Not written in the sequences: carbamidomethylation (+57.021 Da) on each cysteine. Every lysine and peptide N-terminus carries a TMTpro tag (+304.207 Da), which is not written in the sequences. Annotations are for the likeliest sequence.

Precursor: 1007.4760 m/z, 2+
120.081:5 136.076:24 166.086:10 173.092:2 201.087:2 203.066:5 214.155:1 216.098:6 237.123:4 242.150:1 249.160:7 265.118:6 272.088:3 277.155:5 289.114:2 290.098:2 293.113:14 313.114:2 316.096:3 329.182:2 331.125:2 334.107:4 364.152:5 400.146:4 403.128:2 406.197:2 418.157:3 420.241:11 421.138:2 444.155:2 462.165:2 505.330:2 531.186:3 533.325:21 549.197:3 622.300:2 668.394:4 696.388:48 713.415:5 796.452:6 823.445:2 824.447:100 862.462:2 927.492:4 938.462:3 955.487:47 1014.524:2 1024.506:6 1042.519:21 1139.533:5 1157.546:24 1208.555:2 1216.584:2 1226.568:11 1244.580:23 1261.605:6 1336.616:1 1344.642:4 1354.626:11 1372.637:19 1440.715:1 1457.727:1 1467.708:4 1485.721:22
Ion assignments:
mz,ion
120.081,imm(F)
136.076,imm(Y)
166.086,y1
173.092,int EA-CO
201.087,int EA
203.066,int SD
214.155,int QL-CO
216.098,int SQ
237.123,y2
242.150,int QL
249.160,int LY-CO
265.118,int YE-CO
272.088,int SDS-H2O
277.155,int LY
290.098,int SDS
293.113,int YE
313.114,int DSQ-H2O
316.096,int MSD-H2O
329.182,int SQL
331.125,int DSQ
334.107,int MSD
364.152,int YEA
406.197,int LYE
418.157,int SDSQ
420.241,b1
421.138,int MSDS
462.165,int QMSD
505.330,a2
533.325,b2
668.394,a3
696.388,b3
796.452,a4
824.447,b4
927.492,a5
938.462,b5-NH3
955.487,b5
1014.524,a6
1024.506,b6-H2O
1042.519,b6
1139.533,b7-H2O
1157.546,b7
1216.584,a8
1226.568,b8-H2O
1244.580,b8
1344.642,a9
1354.626,b9-H2O
1372.637,b9
1457.727,a10
1467.708,b10-H2O
1485.721,b10
Suggested sequence: DLYQMSDSQLYEAF [0.99]
Modified residues: only the fixed ones | Elemental formula: C84[13C]7H133N17[15N]2O30S | Theoretical neutral mass: 2012.9362 Da | Mass error: +0.6 ppm | Cleavages seen: 12 of 13 | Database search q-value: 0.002 | Protein: Dihydropyrimidinase-related protein 1 (Crmp1, Q62950) | Position in protein: 172-185 | Specificity: one end was not made by the enzyme | Order taken from the database: Y11-E12

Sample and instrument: The sample was obtained from Rattus norvegicus. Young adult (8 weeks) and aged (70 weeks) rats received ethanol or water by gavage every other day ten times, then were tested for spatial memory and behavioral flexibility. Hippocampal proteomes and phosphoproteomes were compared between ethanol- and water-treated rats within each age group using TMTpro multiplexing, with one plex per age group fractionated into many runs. Recorded for this sample: material: hippocampus; time: young adult (8 weeks old at start); tmt mix: ethanol gavage and water gavage rats; fraction: 17. Protein digestion was performed with trypsin. Spectra from Q Exactive HF.